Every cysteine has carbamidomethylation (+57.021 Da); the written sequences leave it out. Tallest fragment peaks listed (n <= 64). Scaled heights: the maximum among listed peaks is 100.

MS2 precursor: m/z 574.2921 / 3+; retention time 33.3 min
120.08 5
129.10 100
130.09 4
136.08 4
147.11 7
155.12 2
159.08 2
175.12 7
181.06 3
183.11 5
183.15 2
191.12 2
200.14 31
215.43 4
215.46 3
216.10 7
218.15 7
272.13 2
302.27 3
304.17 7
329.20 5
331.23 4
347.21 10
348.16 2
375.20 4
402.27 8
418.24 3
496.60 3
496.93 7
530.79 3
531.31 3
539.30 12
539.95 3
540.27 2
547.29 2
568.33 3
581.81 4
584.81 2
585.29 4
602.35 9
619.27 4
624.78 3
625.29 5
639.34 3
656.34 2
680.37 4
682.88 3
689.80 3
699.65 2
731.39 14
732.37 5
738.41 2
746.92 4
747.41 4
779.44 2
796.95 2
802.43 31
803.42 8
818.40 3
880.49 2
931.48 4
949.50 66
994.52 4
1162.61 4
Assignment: SQAASNPANTVYDVKR (90%)
Modifications: none
Chemical formula: C72H117N23O26
Calculated monoisotopic mass: 1719.8540 Da
Bond coverage: 7 of 15
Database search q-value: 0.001
Protein match: Molecular chaperones HSP70/HSC70, HSP70 superfamily (HSP, D7FNT3)
Organism: Ectocarpus siliculosus
Observed mass: 1719.854 Da
Stretches of unproven order: S1-Q2, A3-N6, P7-A8, Y12-K15
Fragment ions:
136.08 → Y immonium
175.12 → y1
216.10 → b2
581.81 → y10++
680.37 → y5
779.44 → y6
880.49 → y7
994.52 → y8
1162.61 → y10
Likely also present: AKFAEAEALAK [z=2] - y1 147.11, b2 200.14, y2 218.15, y3 331.23, b3 347.21, y4 402.27, b4 418.24, y5 531.31, y6 602.35, y7 731.39, y8 802.43, b8 818.40, b9 931.48, y9 949.50

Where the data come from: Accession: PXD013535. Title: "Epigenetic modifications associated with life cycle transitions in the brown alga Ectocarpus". The sample was obtained from Ectocarpus siliculosus. Experimental condition: strain: Ec32; material: histones from isolated nuclei; extract: acid-extracted histones, SDS-PAGE gel band, protease digest. Digestion protease: trypsin. Fragment spectra were generated by HCD and measured on Q Exactive HF-X.